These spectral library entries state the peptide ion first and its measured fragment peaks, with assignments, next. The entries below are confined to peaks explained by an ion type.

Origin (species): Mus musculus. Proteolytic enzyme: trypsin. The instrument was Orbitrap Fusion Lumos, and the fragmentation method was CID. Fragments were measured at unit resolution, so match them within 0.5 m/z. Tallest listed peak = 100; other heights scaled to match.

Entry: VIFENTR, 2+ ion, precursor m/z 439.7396
- 185.20 : 23 [a(2)]
- 213.23 : 25 [b(2)]
- 333.75 : 8 [y(5)++]
- 360.26 : 3 [b(3)]
- 390.20 : 6 [y(3)]
- 430.60 : 12 [prec-H2O++]
- 489.32 : 2 [b(4)]
- 519.26 : 5 [y(4)]
- 520.35 : 2 [y(4) 13C]
- 666.36 : 100 [y(5)]
- 667.34 : 19 [y(5) 13C]
How sure: near certain

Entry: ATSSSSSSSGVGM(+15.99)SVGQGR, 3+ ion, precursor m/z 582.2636
- 232.29 : 11 [y(2) or a(3)]
- 404.42 : 11 [y(8)++]
- 417.25 : 100 [y(4)]
- 516.40 : 16 [y(5)]
- 521.17 : 18 [b(6)]
- 569.45 : 13 [y(12)++]
- 571.70 : 15 [b(13)++]
- 576.26 : 74 [prec-H2O+++]
- 656.05 : 58 [b(15)-H2O++ or y(14)++]
- 665.00 : 35 [b(15)++]
- 757.38 : 11 [b(17)++]
- 787.02 : 16 [y(17)++]
- 938.43 : 18 [b(11)]
How sure: near certain

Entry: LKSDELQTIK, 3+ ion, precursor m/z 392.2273
- 147.18 : 4 [y(1)]
- 287.25 : 6 [b(5)++]
- 301.77 : 5 [y(5)++]
- 343.81 : 22 [b(6)++]
- 361.29 : 18 [y(3)]
- 362.25 : 3 [y(3) 13C]
- 386.48 : 100 [prec-H2O+++]
- 407.91 : 10 [b(7)++]
- 467.46 : 5 [y(8)++]
- 471.33 : 4 [y(4)-H2O]
- 489.32 : 36 [y(4)]
- 490.31 : 5 [y(4) 13C]
- 531.46 : 8 [y(9)++]
- 573.25 : 16 [b(5)]
- 574.25 : 3 [b(5) 13C]
- 602.32 : 5 [y(5)]
- 686.42 : 5 [b(6)]
How sure: near certain

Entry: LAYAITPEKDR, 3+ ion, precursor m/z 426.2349
- 185.13 : 11 [b(2)]
- 348.25 : 3 [b(3)]
- 373.44 : 3 [y(6)++]
- 420.37 : 8 [prec-H2O+++]
- 465.40 : 12 [y(8)++]
- 494.29 : 2 [b(9)++]
- 546.81 : 100 [y(9)++]
- 547.42 : 38 [y(4)]
- 582.01 : 58 [y(10)++]
How sure: near certain